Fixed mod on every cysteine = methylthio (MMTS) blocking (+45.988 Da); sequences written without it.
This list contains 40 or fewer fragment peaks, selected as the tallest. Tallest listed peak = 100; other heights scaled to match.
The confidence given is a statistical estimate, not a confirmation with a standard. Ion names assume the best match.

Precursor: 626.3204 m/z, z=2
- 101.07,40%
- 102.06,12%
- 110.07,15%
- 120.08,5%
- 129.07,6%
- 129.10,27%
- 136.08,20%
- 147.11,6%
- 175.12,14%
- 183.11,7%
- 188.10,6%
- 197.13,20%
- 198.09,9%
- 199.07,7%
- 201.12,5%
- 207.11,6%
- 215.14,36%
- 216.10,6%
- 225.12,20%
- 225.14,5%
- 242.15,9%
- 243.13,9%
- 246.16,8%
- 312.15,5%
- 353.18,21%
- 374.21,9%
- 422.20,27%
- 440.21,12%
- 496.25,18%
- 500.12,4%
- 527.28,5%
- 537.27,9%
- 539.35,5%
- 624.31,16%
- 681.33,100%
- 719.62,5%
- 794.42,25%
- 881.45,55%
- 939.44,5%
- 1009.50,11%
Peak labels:
immonium Q 101.07
a1 102.06
immonium Y 136.08
y1 175.12
internal-SL-H2O 183.11
internal-QS-CO 188.10
internal-QS-H2O 198.09
internal-SL 201.12
a2 215.14
internal-QS 216.10
b2-H2O 225.12
internal-LQ 242.15
b2 243.13
y2 246.16
b3-H2O 353.18
y3 374.21
b4-H2O 440.21
y9-H2O++ 496.25
y4 537.27
y5 624.31
y6 681.33
y7 794.42
y8 881.45
y9 1009.50
Shortlist:
#1 ELQSLGSYQAR	confident, 99%
Calculated monoisotopic mass: 1250.6255 Da
Precursor error: +0.6 ppm
Bond coverage: 9 of 10
Organism: Diaphorina citri
Residues whose order the peaks leave open: E1-L2

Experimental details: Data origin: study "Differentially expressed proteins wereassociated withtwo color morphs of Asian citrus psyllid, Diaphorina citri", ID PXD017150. The sample under study is from Diaphorina citri. enzyme=trypsin. Acquired on Q Exactive.